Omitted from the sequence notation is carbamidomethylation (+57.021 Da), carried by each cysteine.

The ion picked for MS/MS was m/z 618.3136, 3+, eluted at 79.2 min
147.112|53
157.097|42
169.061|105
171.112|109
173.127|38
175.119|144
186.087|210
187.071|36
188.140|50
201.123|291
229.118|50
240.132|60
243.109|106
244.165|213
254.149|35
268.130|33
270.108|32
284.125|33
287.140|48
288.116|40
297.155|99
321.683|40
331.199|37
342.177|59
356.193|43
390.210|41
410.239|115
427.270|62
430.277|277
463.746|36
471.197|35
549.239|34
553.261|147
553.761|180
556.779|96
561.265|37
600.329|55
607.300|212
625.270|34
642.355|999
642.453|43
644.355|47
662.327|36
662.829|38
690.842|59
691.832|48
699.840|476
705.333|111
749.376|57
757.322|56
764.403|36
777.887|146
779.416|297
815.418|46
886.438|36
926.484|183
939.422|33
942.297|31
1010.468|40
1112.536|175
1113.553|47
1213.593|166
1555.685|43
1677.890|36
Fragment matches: 642.355: y6, 699.840: y13^2, 779.416: y7, 430.277: y4, 607.300: y11^2, 186.087: int GQ, 926.484: y8, 1112.536: y10, 1213.593: y11, 777.887: y15^2, 175.119: y1, 171.112: b2, 243.109: int GQG, 169.061: int GE-18, 556.779: y10^2, 690.842: y13-18^2, 342.177: int GQGV, 749.376: y14^2, 356.193: b4, 157.097: int GV, 390.210: y7^2, 321.683: y6^2, 662.829: y12-18^2+i, 463.746: y8^2, 662.327: y12-18^2, 187.071: int GE, 471.197: int GEFH, 284.125: int PDA
Hits:
1. LGQGVGQTGEFHPDALAR, probability 0.99
Mods: none
Mass error: -2.0 ppm
Matched intensity: 64%
Backbone bonds with an ion: 11 of 17
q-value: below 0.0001
Measured neutral mass: 1851.919 Da
Order not fixed by the main ion series: L1-G2, G6-Q7, G9-E10, P13-D14, A15-A17

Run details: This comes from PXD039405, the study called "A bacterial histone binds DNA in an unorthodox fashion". Sample details: organism: Bdellovibrio bacteriovorus; material: cells; extract: whole cell extract; method: Q Exactive, HCD, 120 min gradient. Proteins were subjected to digestion with trypsin. The fragments were produced by HCD.